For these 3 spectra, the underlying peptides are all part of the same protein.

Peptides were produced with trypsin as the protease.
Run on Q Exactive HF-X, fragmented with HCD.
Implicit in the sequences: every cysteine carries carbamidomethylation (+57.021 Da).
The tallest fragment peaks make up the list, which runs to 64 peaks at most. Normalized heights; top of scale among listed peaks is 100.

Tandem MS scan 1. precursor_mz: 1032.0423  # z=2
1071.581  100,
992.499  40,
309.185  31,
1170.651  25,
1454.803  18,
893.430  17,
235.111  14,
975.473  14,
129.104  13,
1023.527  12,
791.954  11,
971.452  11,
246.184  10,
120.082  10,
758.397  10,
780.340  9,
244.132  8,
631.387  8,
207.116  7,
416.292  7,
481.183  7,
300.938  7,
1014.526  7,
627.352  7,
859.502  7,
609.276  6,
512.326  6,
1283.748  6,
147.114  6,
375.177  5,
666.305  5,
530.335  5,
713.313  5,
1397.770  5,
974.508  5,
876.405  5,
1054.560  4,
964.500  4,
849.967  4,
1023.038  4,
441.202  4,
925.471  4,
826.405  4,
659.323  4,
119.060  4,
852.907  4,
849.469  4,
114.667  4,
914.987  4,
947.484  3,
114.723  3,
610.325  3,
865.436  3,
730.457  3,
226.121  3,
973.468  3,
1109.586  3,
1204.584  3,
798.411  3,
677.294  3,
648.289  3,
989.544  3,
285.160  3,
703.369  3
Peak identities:
y1	147.114
y2	246.184
y4	416.292
y5	530.335
y6	631.387
y7	730.457
y8	859.502
y10	1071.581
y11	1170.651
y12	1283.748
y13	1397.770
y14	1454.803
y15 2+	791.954
y16 2+	849.469
y17 2+	914.987
b2	235.111
b4	481.183
b5	609.276
b6	666.305
b7	780.340
b8	893.430
b9	992.499
b11	1204.584
b16 2+	852.907
y1-H2O	129.104
y10-NH3	1054.560
b6-H2O	648.289
b8-NH3	876.405
b9-NH3	975.473
a2	207.116
a8	865.436
a9	964.500
precursor-H2O 2+	1023.038
precursor-NH3 2+	1023.527
int. DK	244.132
int. GNL	285.160
int. MDK	375.177
int. VPDE	441.202
y16 2+ isotope	849.967
Rank 1: AYMDKGNLVPDEVTNGIVK, probability 99%

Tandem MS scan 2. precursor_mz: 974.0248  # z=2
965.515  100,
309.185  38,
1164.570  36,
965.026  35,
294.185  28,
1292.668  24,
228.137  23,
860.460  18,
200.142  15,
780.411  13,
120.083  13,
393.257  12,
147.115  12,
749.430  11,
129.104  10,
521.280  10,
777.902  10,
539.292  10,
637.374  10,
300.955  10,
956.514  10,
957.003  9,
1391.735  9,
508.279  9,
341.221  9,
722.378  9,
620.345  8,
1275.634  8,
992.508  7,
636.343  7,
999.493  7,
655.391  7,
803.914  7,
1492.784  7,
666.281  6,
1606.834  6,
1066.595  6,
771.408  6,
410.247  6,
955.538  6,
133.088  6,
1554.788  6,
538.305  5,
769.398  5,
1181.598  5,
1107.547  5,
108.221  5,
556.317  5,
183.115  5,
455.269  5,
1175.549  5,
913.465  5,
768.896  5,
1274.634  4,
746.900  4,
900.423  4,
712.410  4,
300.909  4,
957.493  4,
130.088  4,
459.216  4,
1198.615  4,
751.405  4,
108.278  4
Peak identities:
y1	147.115
y2	294.185
y3	393.257
y4	508.279
y5	636.343
y6	749.430
y8	992.508
y9	1107.547
y10	1164.570
y11	1292.668
y12	1391.735
y13	1492.784
y13 2+	746.900
y14	1606.834
y14 2+	803.914
y15 2+	860.460
b2	228.137
b3	341.221
b4	455.269
b5	556.317
b6	655.391
b9	955.538
b11	1198.615
b14	1554.788
b14 2+	777.902
y1-H2O	129.104
y1-NH3	130.088
y11-NH3	1275.634
b5-H2O	538.305
b5-NH3	539.292
b6-H2O	637.374
b11-NH3	1181.598
b14-H2O 2+	768.896
b14-NH3 2+	769.398
a2	200.142
precursor-H2O 2+	965.026
precursor-NH3 2+	965.515
imm F	120.083
Rank 1: QVLNTVKGDQDIQDVFK, probability 99%

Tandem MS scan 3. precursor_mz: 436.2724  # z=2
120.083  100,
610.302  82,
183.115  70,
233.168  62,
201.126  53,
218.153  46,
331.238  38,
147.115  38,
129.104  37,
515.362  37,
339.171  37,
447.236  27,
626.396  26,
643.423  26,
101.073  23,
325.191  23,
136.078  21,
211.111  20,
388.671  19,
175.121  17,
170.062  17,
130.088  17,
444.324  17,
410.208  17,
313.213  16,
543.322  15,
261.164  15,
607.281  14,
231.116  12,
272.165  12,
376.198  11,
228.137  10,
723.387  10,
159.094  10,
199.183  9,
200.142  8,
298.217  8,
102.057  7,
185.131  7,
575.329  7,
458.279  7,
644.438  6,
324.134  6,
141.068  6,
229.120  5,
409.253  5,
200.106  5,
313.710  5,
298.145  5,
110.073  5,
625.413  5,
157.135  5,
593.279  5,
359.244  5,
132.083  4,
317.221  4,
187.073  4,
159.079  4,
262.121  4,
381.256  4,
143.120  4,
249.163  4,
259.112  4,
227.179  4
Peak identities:
y1	147.115
y2	218.153
y3	331.238
y4	444.324
y5	515.362
y6	643.423
b2	229.120
y1-H2O	129.104
y1-NH3	130.088
y2-H2O	200.142
y6-NH3	626.396
b2-H2O	211.111
b3-H2O	339.171
b4-H2O	410.208
a1	102.057
a2	201.126
int. AII	298.217
imm Q	101.073
Rank 1: EVQAIIAK, probability 99%

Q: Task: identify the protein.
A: Adenylate kinase (adk, A0AAW9JXV1, Carnobacterium maltaromaticum).

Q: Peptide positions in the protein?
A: AYMDKGNLVPDEVTNGIVK (51-69), QVLNTVKGDQDIQDVFK (191-207), EVQAIIAK (208-215).

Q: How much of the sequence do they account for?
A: The peptides cover 44 of the 215 residues, i.e. 20%.